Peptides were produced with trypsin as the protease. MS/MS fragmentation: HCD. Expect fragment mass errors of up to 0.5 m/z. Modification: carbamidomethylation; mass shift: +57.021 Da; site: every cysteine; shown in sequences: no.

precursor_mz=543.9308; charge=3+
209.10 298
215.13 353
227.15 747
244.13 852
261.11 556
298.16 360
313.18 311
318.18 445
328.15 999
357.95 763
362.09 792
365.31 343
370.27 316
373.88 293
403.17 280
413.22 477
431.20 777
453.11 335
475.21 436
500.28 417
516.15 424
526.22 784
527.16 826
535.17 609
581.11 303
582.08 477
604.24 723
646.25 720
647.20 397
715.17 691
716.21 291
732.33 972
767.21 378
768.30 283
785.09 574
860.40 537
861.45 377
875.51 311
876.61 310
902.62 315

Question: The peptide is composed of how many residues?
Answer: 13 residues.

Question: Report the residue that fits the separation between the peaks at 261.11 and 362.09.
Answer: The difference is 100.98, which corresponds to threonine (T), residue mass 101.05.

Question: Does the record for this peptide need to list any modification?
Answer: No modification to report.

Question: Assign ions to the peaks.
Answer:
- y2, 261.11
- y3, 362.09
- y4, 475.21
- y5, 604.24
- y6, 732.33
- y8^2, 516.15
- b2-NH3, 209.10
- y9^2 or b5-H2O, 581.11

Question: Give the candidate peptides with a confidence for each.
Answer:
1. QPEDEWIQEITNK	0.99

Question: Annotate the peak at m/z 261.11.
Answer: The peak at m/z 261.11 is the ion y2, which here means the last 2 residues (NK), charge 1+.